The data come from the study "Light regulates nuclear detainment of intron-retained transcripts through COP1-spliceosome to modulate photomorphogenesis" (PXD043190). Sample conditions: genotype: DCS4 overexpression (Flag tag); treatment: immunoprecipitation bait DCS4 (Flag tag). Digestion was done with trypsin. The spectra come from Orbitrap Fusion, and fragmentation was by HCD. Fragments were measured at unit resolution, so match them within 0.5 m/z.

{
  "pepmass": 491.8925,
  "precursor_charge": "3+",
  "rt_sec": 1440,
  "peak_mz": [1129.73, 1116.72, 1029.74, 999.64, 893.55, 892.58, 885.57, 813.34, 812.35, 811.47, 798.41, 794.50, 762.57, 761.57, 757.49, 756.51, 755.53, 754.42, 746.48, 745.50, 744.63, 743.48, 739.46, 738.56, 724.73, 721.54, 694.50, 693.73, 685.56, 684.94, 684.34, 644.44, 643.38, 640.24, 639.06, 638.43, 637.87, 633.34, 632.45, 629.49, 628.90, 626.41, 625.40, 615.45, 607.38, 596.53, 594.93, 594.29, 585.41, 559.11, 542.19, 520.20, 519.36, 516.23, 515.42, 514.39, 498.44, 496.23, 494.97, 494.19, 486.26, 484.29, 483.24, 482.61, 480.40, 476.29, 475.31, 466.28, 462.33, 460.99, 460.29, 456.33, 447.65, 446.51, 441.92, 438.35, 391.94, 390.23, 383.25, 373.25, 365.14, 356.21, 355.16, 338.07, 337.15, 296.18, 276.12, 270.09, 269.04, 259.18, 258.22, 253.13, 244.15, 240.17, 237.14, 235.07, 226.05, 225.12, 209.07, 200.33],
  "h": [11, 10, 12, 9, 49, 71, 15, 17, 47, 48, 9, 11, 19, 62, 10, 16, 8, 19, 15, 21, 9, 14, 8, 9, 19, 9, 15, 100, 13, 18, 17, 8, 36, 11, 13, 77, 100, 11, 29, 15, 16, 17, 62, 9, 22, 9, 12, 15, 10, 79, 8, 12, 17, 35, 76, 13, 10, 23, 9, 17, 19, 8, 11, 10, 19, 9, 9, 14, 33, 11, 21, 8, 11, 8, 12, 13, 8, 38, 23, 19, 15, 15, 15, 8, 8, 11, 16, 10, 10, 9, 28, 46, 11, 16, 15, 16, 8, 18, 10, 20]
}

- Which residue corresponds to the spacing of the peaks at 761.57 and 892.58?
  The gap amounts to 131.01; the matching residue is methionine (M) at residue mass 131.04.

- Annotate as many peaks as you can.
  276.12  y2
390.23  y3
519.36  y4
632.45  y5
761.57  y6
892.58  y7
1029.74  y8
515.42  y8(2+)
1116.72  y9
559.11  y9(2+)
637.87  y11(2+)
200.33  b2
486.26  p-18(3+)
633.34  y5+i
762.57  y6+i
893.55  y7+i

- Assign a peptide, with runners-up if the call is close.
  1. AQSASHMELENEK	99%

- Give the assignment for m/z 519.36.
  For m/z 519.36, the assignment is y4: the last 4 residues (ENEK), charge 1+.

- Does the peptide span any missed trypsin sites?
  Zero.

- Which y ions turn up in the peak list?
  y2, y3, y4, y5, y6, y7, y8, y9 and y11.